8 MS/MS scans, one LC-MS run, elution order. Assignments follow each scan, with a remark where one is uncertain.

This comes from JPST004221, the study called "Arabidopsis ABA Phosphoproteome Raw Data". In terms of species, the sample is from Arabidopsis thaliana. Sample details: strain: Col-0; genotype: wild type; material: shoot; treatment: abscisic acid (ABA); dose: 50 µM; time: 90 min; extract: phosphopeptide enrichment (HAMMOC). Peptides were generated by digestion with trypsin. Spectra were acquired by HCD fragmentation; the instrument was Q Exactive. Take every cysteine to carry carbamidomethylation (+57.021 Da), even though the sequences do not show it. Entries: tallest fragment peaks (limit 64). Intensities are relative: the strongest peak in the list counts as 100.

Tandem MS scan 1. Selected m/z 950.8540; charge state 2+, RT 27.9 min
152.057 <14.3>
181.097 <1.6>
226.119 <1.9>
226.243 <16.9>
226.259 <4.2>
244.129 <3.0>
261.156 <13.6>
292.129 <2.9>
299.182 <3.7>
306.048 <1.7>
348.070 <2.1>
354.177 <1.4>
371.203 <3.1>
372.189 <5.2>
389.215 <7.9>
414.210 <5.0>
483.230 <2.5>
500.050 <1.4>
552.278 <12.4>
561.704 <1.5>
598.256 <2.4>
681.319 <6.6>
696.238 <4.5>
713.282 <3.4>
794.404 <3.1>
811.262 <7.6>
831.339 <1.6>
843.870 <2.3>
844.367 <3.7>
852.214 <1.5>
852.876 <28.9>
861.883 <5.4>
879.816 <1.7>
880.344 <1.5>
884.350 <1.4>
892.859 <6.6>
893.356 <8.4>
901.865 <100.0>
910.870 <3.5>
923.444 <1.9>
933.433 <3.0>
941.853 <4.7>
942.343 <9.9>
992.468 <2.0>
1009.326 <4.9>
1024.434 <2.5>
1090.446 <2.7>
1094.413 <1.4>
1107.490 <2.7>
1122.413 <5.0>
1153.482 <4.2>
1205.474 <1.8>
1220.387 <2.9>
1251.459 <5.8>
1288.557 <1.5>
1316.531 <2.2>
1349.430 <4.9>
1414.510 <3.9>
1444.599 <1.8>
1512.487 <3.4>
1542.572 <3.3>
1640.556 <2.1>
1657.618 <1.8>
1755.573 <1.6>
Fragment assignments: 261.16 is y2, 389.22 is y3, 552.28 is y4, 681.32 is y5, 794.40 is y6, 923.44 is y7, 1090.45 is y8, 1205.47 is y9, 879.82 is y13++, 299.18 is b3, 414.21 is b4, 696.24 is b6, 811.26 is b7, 1220.39 is b10, 1349.43 is b11, 1512.49 is b12, 1640.56 is b13, 244.13 is y2-NH3, 371.20 is y3-H2O, 372.19 is y3-NH3, 992.47 is y8-H3PO4, 1107.49 is y9-H3PO4, 483.23 is b5-H3PO4, 598.26 is b6-H3PO4, 713.28 is b7-H3PO4, 1009.33 is b9-H3PO4, 1122.41 is b10-H3PO4, 561.70 is b10-H3PO4++, 1251.46 is b11-H3PO4, 1414.51 is b12-H3PO4, 1542.57 is b13-H3PO4, 901.87 is precursor-H3PO4++, 941.85 is precursor-H2O++, 942.34 is precursor-NH3++, 292.13 is internal-YQ
Interpretation: AARDS(ph)DDS(ph)EIEYQNK [0.99]
PTMs: phosphorylation on S5 and phosphorylation on S8; Precursor mass error: +0.5 ppm; Observed mass: 1899.693 Da; Order not fixed by the main ion series: S5-D6, N14-K15

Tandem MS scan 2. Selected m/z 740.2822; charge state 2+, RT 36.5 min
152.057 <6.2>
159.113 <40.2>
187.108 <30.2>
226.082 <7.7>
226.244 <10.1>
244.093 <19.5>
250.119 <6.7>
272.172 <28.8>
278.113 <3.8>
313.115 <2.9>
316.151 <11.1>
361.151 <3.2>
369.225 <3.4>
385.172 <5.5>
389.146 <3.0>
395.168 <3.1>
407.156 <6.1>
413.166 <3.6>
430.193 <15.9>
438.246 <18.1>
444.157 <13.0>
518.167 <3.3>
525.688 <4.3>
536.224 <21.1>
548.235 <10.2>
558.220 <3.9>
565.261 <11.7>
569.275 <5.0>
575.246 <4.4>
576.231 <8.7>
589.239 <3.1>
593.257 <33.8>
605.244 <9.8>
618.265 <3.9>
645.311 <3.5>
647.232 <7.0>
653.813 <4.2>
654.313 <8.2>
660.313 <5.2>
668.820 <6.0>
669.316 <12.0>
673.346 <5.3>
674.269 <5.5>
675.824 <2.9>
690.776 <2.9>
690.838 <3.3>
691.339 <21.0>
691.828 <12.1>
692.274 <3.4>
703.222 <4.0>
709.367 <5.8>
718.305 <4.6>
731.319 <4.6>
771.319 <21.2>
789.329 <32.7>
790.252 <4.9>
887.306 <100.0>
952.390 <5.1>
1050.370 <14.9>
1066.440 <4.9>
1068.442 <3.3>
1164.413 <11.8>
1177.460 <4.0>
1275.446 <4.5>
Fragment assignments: 272.17 is y2, 536.22 is y4, 703.22 is y5, 790.25 is y6, 887.31 is y7, 444.16 is y7++, 1050.37 is y8, 525.69 is y8++, 1164.41 is y9, 647.23 is y10++, 187.11 is b2, 316.15 is b3, 430.19 is b4, 593.26 is b5, 438.25 is y4-H3PO4, 605.24 is y5-H3PO4, 692.27 is y6-H3PO4, 789.33 is y7-H3PO4, 395.17 is y7-H3PO4++, 952.39 is y8-H3PO4, 1066.44 is y9-H3PO4, 1275.45 is y10-H2O, 413.17 is b4-NH3, 575.25 is b5-H2O, 576.23 is b5-NH3, 159.11 is a2, 565.26 is a5, 226.08 is internal-EN-H2O, 244.09 is internal-EN, 250.12 is internal-NY-CO, 278.11 is internal-NY, 389.15 is internal-ENY-H2O, 407.16 is internal-ENY
Interpretation: SVENYPSS(ph)PS(ph)PR [0.99]
PTMs: phosphorylation on S8 and phosphorylation on S10; Precursor mass error: +1.2 ppm; Observed mass: 1478.550 Da; Order not fixed by the main ion series: S1-V2, P9-S10, P11-R12

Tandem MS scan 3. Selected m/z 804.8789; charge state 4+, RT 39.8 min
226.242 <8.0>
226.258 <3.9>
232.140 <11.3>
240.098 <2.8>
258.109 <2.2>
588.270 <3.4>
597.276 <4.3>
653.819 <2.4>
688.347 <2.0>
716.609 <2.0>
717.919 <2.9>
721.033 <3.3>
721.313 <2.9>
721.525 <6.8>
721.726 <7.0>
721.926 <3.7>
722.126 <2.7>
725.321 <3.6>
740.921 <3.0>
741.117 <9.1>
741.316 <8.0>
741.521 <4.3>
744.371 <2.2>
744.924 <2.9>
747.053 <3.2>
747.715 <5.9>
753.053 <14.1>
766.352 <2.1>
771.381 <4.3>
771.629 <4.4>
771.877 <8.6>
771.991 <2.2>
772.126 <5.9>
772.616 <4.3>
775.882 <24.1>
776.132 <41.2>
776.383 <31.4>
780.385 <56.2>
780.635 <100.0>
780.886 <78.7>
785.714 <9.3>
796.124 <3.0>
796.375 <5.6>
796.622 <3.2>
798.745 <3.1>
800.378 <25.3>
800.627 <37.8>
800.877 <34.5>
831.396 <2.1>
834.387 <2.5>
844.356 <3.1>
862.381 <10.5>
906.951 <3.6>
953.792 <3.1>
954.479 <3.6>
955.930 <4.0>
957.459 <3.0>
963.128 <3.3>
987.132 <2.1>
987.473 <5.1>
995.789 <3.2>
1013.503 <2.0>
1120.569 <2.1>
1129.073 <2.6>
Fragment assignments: 232.14 is y2, 955.93 is y17++, 785.71 is y21+++, 831.40 is y22+++, 987.13 is y26+++, 772.62 is y27++++, 258.11 is b2, 588.27 is b5, 725.32 is b6, 862.38 is b7, 597.28 is b10++, 653.82 is b11++, 957.46 is b25+++, 995.79 is b26+++, 906.95 is y17-H3PO4++, 1129.07 is y21-H3PO4++, 240.10 is b2-H2O, 834.39 is a7, 780.39 is precursor-H3PO4++++, 800.38 is precursor-H2O++++, 800.63 is precursor-NH3++++, 780.64 is precursor-H3PO4++++ isotope, 780.89 is precursor-H3PO4++++ 2nd isotope, 800.88 is precursor-NH3++++ isotope, 987.47 is y26+++ isotope
Interpretation: EQTTQHHPPHISS(ph)LVVRPSGSNDREDGR [0.30]; alternatively EQTTQHHPPHIS(ph)SLVVRPSGSNDREDGR [0.20]; alternatively EQTTQHHPPHISSLVVRPS(ph)GSNDREDGR [0.20]; alternatively EQTTQHHPPHISSLVVRPSGS(ph)NDREDGR [0.20]
Positional isomers that this scan does not fully resolve.
Observed mass: 3215.486 Da

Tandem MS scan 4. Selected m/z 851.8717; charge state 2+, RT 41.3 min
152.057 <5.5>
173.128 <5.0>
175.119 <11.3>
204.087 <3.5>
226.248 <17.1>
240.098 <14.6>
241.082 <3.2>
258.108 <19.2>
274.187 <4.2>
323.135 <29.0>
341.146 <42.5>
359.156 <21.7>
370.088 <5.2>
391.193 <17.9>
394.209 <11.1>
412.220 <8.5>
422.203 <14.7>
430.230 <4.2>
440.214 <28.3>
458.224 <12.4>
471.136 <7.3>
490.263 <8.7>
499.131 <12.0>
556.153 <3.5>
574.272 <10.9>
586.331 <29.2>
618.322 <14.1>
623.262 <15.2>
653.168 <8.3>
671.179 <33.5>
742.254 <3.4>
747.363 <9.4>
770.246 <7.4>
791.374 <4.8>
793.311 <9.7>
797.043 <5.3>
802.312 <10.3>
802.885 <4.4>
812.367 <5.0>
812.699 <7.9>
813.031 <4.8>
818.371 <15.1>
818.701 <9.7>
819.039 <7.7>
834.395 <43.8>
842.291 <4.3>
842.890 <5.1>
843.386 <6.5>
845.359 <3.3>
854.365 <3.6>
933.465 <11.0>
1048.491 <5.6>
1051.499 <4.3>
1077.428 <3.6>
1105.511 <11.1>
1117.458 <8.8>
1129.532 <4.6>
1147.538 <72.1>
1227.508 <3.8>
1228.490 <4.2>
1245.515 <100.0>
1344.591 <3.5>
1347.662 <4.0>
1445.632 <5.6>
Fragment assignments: 1077.43 is y9, 1245.52 is y11, 623.26 is y11++, 1344.59 is y12, 1445.63 is y13, 258.11 is b2, 359.16 is b3, 458.22 is b4, 1147.54 is y11-H3PO4, 1227.51 is y11-H2O, 1228.49 is y11-NH3, 574.27 is y11-H3PO4++, 1347.66 is y13-H3PO4, 240.10 is b2-H2O, 241.08 is b2-NH3, 341.15 is b3-H2O, 440.21 is b4-H2O, 430.23 is a4, 802.89 is precursor-H3PO4++
Interpretation: EQTVPANNETSAS(ph)FK [0.55]; alternatively EQTVPANNETS(ph)ASFK [0.25]; alternatively EQTVPANNET(ph)SASFK [0.10]
Positional isomers that this scan does not fully resolve.
Observed mass: 1701.729 Da

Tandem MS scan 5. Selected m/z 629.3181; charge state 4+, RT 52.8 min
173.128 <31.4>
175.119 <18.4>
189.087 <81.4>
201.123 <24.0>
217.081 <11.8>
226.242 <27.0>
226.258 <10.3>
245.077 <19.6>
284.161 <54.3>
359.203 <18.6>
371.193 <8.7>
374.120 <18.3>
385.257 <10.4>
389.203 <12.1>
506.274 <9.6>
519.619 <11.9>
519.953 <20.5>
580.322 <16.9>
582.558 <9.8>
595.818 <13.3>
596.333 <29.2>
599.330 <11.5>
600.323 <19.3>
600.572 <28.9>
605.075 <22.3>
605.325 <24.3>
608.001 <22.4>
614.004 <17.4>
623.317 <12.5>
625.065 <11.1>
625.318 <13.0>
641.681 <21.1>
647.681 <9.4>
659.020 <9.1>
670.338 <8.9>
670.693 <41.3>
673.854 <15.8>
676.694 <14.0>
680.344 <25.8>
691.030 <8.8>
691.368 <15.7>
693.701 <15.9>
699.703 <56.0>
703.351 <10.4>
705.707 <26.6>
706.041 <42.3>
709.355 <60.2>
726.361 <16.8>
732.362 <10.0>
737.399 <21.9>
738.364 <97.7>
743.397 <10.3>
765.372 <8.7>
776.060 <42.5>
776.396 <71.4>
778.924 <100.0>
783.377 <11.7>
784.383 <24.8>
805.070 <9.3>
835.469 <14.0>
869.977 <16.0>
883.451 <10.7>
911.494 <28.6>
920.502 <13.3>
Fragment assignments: 175.12 is y1, 605.33 is y10++, 673.85 is y11++, 778.92 is y13++, 519.62 is y13+++, 835.47 is y14++, 680.34 is y17+++, 709.36 is y18+++, 738.36 is y19+++, 776.06 is y20+++, 805.07 is y21+++, 189.09 is b2, 389.20 is b4, 869.98 is y15-H3PO4++, 920.50 is y16-H3PO4++, 284.16 is b3-H2O, 371.19 is b4-H2O, 625.07 is precursor-NH3++++, 173.13 is internal-SL-CO, 201.12 is internal-SL, 519.95 is y13+++ isotope, 625.32 is precursor-NH3++++ isotope, 776.40 is y20+++ isotope
Interpretation: TSLSSTTS(ph)LPLHQTRPINHSTR [0.90]; alternatively TSLSSTT(ph)SLPLHQTRPINHSTR [0.05]
Positional isomers that this scan does not fully resolve.
PTMs: phosphorylation on S8; Precursor mass error: +1.8 ppm; Observed mass: 2513.243 Da; Order not fixed by the main ion series: T6-S8, P10-L11, Q13-T21
Probably mixed in: DEEVNYFPSR, charge 2, m/z 628.28; its peaks: 245.08 is b2, 359.20 is y3, 374.12 is b3, 506.27 is y4, 783.38 is y6

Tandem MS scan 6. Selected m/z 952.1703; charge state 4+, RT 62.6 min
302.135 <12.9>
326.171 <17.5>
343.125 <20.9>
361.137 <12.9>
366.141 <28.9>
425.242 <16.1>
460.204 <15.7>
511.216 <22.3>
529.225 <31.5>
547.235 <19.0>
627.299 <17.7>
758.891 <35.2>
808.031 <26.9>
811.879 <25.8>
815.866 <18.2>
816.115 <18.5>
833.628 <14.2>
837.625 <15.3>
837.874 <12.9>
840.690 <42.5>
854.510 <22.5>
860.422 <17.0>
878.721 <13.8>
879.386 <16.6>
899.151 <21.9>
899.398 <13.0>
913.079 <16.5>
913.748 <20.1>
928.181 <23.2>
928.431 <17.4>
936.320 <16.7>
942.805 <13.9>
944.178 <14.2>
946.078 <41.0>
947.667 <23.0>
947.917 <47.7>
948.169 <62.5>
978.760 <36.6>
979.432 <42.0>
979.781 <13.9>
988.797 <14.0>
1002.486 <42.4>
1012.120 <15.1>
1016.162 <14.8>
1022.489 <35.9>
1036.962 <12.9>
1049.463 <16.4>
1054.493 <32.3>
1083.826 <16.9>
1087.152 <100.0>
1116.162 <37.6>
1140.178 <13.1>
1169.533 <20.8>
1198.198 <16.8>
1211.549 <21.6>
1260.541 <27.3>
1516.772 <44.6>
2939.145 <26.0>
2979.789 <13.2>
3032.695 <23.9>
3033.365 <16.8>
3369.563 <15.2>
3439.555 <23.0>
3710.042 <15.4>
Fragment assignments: 1002.49 is y10, 811.88 is y15++, 1260.54 is y23++, 840.69 is y23+++, 978.76 is y27+++, 1087.15 is y30+++, 1116.16 is y31+++, 302.14 is b3, 460.20 is b5, 547.24 is b6, 979.43 is y18-NH3++, 1211.55 is y23-H3PO4++, 529.23 is b6-H2O, 947.67 is precursor-H2O++++, 947.92 is precursor-NH3++++, 326.17 is internal-PEV, 361.14 is internal-DSSA, 425.24 is internal-PEVV, 627.30 is internal-PEVVSD, 948.17 is precursor-NH3++++ isotope
Interpretation: VDSSASPEVVSDLPPSS(ph)PKGS(ph)PDRHDPSTSSPSPSR [0.35]; alternatively VDSSASPEVVSDLPPS(ph)S(ph)PKGSPDRHDPSTSSPSPSR [0.10]; alternatively VDSSASPEVVSDLPPS(ph)SPKGS(ph)PDRHDPSTSSPSPSR [0.10]
Positional isomers that this scan does not fully resolve.
Observed mass: 3804.652 Da

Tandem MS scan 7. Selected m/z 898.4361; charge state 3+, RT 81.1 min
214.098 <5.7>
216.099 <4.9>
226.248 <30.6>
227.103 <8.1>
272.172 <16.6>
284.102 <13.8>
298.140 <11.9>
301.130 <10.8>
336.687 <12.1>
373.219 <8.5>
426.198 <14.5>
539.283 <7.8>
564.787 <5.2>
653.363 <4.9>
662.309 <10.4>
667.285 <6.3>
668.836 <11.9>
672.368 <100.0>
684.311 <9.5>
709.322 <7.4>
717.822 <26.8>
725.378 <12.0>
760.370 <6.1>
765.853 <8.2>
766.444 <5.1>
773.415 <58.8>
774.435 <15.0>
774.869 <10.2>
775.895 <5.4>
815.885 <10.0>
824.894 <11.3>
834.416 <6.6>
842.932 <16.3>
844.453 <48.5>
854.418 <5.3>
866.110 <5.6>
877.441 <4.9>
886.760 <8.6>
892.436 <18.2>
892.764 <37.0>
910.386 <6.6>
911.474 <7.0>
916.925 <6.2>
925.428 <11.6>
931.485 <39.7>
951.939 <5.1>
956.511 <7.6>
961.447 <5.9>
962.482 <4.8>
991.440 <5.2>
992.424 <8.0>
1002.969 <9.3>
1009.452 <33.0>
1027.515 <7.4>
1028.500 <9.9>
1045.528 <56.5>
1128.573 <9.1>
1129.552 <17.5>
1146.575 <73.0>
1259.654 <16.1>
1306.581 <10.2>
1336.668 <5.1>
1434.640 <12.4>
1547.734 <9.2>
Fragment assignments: 272.17 is y2, 373.22 is y3, 672.37 is y6, 336.69 is y6++, 773.42 is y7, 844.45 is y8, 931.49 is y9, 1045.53 is y10, 1146.58 is y11, 1259.65 is y12, 842.93 is y16++, 956.51 is y18++, 301.13 is b2, 910.39 is b7, 1009.45 is b8, 1306.58 is b11, 1434.64 is b12, 717.82 is b12++, 1547.73 is b13, 824.89 is b14++, 925.43 is b16++, 1027.52 is y10-H2O, 1028.50 is y10-NH3, 1128.57 is y11-H2O, 1129.55 is y11-NH3, 564.79 is y11-H2O++, 834.42 is y16-NH3++, 284.10 is b2-NH3, 684.31 is b6-H3PO4, 911.47 is b8-H3PO4, 991.44 is b8-H2O, 992.42 is b8-NH3, 1336.67 is b12-H3PO4, 668.84 is b12-H3PO4++, 725.38 is b13-H3PO4++, 765.85 is b13-NH3++, 775.90 is b14-H3PO4++, 815.89 is b14-H2O++, 951.94 is b17-H2O++, 962.48 is b18-H3PO4++, 892.44 is precursor-H2O+++, 892.76 is precursor-NH3+++, 216.10 is internal-TN, 227.10 is internal-PE, 298.14 is internal-PEA, 426.20 is internal-PEAQ, 539.28 is internal-PEAQI
Interpretation: WNS(ph)NSIKVPEAQITNSATPTTTPR [0.50]; alternatively WNSNS(ph)IKVPEAQITNSATPTTTPR [0.50]
Positional isomers that this scan does not fully resolve.
Observed mass: 2692.286 Da

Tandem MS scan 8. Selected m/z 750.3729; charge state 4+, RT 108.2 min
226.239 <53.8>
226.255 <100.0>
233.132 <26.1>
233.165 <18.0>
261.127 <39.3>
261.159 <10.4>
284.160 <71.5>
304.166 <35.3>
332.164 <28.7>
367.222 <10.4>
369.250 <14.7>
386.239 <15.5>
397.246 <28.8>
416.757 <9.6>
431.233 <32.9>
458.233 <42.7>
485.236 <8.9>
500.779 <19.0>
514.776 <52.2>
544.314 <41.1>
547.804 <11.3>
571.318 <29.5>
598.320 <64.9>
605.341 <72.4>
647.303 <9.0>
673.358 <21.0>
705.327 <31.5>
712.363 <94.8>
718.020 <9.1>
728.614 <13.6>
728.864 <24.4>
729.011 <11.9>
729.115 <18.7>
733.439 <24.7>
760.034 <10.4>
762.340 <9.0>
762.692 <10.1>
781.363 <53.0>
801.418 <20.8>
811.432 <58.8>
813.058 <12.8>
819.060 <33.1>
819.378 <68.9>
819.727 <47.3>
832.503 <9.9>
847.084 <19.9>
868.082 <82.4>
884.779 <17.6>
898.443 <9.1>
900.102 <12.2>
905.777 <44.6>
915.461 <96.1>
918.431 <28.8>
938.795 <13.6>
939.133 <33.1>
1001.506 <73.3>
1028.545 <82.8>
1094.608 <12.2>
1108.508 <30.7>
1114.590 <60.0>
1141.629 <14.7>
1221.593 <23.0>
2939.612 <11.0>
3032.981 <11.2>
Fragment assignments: 605.34 is y5, 733.44 is y6, 367.22 is y6++, 832.50 is y7, 416.76 is y7++, 1094.61 is y9, 547.80 is y9++, 781.36 is y20+++, 819.06 is y21+++, 868.08 is y22+++, 905.78 is y23+++, 938.80 is y24+++, 728.61 is y25++++, 284.16 is b3, 397.25 is b4, 544.31 is b5, 369.25 is a4, 728.86 is y25++++ isotope, 729.12 is y25++++ 2nd isotope, 939.13 is y24+++ isotope
Interpretation: SPVIFIGTGEHM(ox)DEFEVFDVKPFVSR [0.90]
PTMs: oxidation on M12; Precursor mass error: +1.4 ppm; Observed mass: 2997.462 Da; Order not fixed by the main ion series: G7-V17, F18-D19, P22-R26